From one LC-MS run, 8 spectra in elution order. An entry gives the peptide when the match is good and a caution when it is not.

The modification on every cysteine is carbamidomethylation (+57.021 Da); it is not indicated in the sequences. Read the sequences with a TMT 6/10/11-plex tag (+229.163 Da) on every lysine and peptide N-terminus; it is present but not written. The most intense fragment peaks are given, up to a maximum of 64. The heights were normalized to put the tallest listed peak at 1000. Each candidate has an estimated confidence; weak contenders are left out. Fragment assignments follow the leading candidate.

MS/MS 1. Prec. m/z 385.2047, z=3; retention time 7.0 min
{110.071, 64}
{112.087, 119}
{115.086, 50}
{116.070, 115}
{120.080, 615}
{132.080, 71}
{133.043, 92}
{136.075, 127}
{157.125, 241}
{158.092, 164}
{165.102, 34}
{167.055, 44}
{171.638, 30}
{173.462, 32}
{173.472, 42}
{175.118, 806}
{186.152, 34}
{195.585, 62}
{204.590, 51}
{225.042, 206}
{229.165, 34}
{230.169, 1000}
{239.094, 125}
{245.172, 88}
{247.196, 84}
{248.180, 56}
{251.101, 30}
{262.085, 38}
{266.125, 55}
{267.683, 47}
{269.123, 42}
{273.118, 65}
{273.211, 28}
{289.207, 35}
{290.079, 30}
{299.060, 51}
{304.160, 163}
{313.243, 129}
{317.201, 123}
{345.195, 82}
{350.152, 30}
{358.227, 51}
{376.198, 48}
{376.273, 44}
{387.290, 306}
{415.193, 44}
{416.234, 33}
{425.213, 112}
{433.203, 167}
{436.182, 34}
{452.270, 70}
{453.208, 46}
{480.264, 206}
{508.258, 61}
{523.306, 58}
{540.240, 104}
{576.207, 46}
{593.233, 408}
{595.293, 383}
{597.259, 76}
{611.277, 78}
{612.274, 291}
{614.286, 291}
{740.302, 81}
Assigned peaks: none made
Match: unassigned

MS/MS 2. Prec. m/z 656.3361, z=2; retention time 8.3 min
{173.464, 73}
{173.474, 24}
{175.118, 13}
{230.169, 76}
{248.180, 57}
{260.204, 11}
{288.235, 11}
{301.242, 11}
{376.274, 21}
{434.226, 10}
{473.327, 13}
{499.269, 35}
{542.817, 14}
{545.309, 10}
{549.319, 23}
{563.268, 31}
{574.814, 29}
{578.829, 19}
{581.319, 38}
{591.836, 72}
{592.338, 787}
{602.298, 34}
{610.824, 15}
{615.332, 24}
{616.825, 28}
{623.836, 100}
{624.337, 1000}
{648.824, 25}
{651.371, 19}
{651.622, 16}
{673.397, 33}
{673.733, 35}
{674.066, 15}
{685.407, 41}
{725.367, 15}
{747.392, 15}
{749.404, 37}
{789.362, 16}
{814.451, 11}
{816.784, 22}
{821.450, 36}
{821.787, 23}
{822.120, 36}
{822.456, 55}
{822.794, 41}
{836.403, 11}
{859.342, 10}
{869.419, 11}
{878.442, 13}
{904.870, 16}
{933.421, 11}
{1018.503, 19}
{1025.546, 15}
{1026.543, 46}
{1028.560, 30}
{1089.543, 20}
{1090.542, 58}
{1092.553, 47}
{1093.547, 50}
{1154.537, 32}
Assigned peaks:
* 230.169 = whole tag
* 376.274 = y1
* 434.226 = b2
* 499.269 = b3-CH4SO
* 563.268 = b3
* 624.337 = parent-CH4SO++
* 685.407 = y4-CH4SO
* 725.367 = b5-CH4SO
* 749.404 = y4
* 789.362 = b5
* 814.451 = y5-CH4SO
* 878.442 = y5
Match: GM[Oxidation]EPEM[Oxidation]K (strong, 90%)

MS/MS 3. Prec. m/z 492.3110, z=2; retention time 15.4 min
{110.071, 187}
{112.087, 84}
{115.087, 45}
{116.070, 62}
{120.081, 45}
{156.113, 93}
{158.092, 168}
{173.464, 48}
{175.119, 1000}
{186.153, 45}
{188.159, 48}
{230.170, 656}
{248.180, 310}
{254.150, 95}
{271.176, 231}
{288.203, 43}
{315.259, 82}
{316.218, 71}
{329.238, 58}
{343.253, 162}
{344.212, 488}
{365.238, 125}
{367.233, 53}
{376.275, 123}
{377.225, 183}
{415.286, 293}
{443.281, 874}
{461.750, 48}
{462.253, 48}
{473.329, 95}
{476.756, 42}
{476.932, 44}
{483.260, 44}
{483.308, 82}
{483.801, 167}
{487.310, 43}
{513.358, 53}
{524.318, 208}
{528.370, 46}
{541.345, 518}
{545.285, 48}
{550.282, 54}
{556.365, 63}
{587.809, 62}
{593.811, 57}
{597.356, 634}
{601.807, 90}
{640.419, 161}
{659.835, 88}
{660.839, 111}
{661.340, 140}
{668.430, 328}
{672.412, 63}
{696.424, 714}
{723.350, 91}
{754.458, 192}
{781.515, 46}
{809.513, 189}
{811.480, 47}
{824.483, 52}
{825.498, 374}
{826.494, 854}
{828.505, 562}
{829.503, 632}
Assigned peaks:
* 112.087 = imm R-NH3
* 158.092 = y1-NH3
* 175.119 = y1
* 230.170 = whole tag
* 254.150 = int(VPG)
* 271.176 = y5++
* 288.203 = y2
* 316.218 = a1
* 344.212 = b1
* 367.233 = int(PGVL)
* 415.286 = a2
* 443.281 = b2
* 483.308 = parent-H2O++
* 483.801 = parent-NH3++
* 524.318 = y5-NH3
* 541.345 = y5
* 597.356 = b4
* 640.419 = y6
* 668.430 = a5
* 696.424 = b5
* 781.515 = a6
* 809.513 = b6
Match: NVPGVLR (weak, 60%)

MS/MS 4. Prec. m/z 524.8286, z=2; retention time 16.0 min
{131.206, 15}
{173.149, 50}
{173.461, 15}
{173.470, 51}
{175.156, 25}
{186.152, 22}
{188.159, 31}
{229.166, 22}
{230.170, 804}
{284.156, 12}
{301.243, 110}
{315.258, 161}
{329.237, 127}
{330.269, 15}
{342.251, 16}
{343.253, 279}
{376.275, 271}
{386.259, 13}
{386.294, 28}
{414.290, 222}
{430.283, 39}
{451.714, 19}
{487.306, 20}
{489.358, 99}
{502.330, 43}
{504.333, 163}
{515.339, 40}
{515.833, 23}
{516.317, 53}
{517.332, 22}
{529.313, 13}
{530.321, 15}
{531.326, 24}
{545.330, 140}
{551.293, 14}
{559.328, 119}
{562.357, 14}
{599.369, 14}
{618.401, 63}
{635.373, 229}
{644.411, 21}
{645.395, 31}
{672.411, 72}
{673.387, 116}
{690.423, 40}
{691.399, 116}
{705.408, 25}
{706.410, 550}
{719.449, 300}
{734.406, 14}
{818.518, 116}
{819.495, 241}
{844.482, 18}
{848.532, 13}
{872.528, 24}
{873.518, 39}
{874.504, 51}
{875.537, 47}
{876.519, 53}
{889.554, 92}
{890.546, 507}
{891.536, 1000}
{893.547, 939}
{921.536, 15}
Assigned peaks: none made
Match: unassigned

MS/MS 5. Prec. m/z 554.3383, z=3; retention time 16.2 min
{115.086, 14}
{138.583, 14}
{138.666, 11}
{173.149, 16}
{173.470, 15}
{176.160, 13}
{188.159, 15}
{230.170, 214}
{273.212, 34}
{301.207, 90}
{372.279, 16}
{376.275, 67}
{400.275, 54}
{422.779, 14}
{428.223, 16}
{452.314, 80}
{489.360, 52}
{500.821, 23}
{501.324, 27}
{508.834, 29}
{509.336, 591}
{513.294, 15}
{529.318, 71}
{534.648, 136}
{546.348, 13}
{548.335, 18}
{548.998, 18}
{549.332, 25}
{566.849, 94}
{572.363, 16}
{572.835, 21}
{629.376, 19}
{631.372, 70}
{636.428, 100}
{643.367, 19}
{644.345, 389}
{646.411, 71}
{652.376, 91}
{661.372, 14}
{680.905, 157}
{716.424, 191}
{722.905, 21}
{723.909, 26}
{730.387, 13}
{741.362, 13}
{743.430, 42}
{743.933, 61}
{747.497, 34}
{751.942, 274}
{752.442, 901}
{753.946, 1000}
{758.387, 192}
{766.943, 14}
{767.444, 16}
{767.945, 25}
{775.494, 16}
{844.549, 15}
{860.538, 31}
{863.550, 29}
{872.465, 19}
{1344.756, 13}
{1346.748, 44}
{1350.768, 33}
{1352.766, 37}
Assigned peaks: none made
Match: unknown

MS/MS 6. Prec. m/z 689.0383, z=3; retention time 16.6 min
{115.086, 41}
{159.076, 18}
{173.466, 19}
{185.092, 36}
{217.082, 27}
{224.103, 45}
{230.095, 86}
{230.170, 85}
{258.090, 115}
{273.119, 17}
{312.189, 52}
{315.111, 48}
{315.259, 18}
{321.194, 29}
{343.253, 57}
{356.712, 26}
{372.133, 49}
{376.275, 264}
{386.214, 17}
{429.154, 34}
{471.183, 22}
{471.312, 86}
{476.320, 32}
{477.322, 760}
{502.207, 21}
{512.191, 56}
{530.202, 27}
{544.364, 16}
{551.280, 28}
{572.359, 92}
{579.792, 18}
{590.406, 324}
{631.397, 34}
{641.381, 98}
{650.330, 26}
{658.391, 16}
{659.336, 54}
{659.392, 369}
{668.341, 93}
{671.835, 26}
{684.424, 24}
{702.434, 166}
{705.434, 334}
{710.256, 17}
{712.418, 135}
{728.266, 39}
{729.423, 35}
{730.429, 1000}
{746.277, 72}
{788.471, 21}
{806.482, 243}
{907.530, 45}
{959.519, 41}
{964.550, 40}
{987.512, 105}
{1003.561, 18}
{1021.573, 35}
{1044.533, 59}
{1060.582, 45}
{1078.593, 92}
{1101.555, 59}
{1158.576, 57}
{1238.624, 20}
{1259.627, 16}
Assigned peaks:
* 159.076 = int(SA)
* 217.082 = int(TD)
* 230.095 = int(PC-CO)
* 230.170 = whole tag
* 258.090 = int(PC)
* 273.119 = int(GGGT)
* 315.111 = int(PCG)
* 315.259 = a1
* 343.253 = b1
* 372.133 = int(PCGG)
* 376.275 = y1
* 429.154 = int(PCGGG)
* 471.312 = b2
* 477.322 = y2
* 530.202 = int(PCGGGT)
* 544.364 = a3
* 572.359 = b3
* 590.406 = y3
* 631.397 = a4
* 641.381 = b4-H2O
* 659.336 = y11-H2O++
* 659.392 = b4
* 668.341 = y11++
* 702.434 = a5
* 705.434 = y4
* 712.418 = b5-H2O
* 730.429 = b5
* 788.471 = y5-H2O
* 806.482 = y5
* 907.530 = y6
* 959.519 = a7
* 964.550 = y7
* 987.512 = b7
* 1003.561 = y8-H2O
* 1021.573 = y8
* 1044.533 = b8
* 1060.582 = y9-H2O
* 1078.593 = y9
* 1101.555 = b9
* 1158.576 = b10
* 1238.624 = y10
* 1259.627 = b11
Match: LQTSAPCGGGTTDITK (very strong, 99%)

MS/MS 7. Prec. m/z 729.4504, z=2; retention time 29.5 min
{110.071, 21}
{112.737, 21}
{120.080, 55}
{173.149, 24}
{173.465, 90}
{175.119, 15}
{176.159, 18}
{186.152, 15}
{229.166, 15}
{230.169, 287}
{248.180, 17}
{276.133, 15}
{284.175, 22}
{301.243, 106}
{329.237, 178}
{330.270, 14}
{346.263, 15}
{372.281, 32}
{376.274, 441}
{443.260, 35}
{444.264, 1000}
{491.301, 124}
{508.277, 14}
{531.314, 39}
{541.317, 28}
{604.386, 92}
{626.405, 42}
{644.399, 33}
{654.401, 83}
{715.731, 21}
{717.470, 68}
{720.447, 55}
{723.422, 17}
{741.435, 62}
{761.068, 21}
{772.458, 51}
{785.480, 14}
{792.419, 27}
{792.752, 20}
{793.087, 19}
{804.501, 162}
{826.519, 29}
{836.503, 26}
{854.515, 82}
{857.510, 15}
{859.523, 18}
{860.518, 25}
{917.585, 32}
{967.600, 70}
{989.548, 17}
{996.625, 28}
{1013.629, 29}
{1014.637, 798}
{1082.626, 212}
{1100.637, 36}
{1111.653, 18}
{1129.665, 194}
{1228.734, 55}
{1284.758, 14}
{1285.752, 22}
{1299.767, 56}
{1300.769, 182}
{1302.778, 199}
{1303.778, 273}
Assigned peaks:
* 230.169 = whole tag
* 301.243 = a1
* 329.237 = b1
* 376.274 = y1
* 444.264 = b2
* 491.301 = y2
* 541.317 = b3
* 604.386 = y3
* 626.405 = a4
* 654.401 = b4
* 717.470 = y4
* 720.447 = parent-H2O++
* 723.422 = b5-H2O
* 741.435 = b5
* 804.501 = y5
* 826.519 = a6
* 836.503 = b6-H2O
* 854.515 = b6
* 917.585 = y6
* 967.600 = b7
* 996.625 = y7-H2O
* 1014.637 = y7
* 1082.626 = b8
* 1111.653 = y8-H2O
* 1129.665 = y8
Match: VDPISLIDK (very strong, 99%)

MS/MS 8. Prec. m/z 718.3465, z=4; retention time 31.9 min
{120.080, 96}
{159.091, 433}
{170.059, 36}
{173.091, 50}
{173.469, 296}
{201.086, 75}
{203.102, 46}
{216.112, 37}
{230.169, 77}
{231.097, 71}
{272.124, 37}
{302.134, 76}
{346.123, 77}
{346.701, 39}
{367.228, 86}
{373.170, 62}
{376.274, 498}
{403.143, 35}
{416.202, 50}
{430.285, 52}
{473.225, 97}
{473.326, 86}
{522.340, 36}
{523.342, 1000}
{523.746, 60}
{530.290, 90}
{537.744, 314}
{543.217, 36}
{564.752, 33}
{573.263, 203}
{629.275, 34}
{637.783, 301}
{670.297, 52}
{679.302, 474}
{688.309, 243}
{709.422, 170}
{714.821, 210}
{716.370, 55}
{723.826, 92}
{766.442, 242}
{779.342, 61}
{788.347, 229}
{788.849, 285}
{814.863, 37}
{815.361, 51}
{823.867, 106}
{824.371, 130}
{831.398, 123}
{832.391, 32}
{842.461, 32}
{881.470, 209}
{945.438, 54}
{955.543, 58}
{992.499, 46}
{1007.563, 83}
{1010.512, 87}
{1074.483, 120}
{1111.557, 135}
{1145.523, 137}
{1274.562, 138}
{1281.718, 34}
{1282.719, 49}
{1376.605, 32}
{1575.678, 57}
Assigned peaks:
* 120.080 = imm F
* 159.091 = imm W
* 173.091 = int(TA)
* 201.086 = int(EA)
* 203.102 = int(ET-CO)
* 230.169 = whole tag
* 231.097 = int(ET)
* 272.124 = int(AEA)
* 302.134 = int(AET)
* 346.123 = int(TED)
* 346.701 = y3-NH3++
* 367.228 = b1
* 373.170 = int(AETA)
* 376.274 = y1
* 403.143 = int(TEDG)
* 416.202 = b4++
* 473.225 = b5++
* 523.342 = y2
* 530.290 = b2
* 537.744 = b6++
* 564.752 = b7-NH3++
* 573.263 = b7++
* 629.275 = b8-NH3++
* 637.783 = b8++
* 679.302 = b9-H2O++
* 688.309 = b9++
* 709.422 = y3
* 714.821 = b10-H2O++
* 716.370 = b3
* 723.826 = b10++
* 766.442 = y4
* 779.342 = b11-H2O++
* 788.347 = b11++
* 788.849 = b11++ isotope
* 814.863 = b12-H2O++
* 815.361 = b12-H2O++ isotope
* 823.867 = b12++
* 824.371 = b12++ isotope
* 831.398 = b4
* 881.470 = y5
* 945.438 = b5
* 992.499 = y6-H2O
* 1010.512 = y6
* 1074.483 = b6
* 1111.557 = y7
* 1145.523 = b7
* 1274.562 = b8
* 1575.678 = b11
Match: HYWDNEAETAEAITEDGWFK (very strong, 99%)

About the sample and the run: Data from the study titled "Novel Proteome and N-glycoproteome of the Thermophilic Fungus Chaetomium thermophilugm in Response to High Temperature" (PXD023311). The specimen is from Thermochaetoides thermophila. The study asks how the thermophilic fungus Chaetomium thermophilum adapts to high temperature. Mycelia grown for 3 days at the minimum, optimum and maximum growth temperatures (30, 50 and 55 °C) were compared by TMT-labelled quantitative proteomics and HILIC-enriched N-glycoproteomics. Conditions of this sample: strain: CGMCC 3.17990; material: mycelium; medium: CCM medium; time: 3 days growth; temperature: 30, 50 and 55 °C mixed in one TMT set; fraction: 5. Proteolysis was carried out with trypsin. Tandem mass spectra were obtained on Q Exactive Plus by means of HCD fragmentation.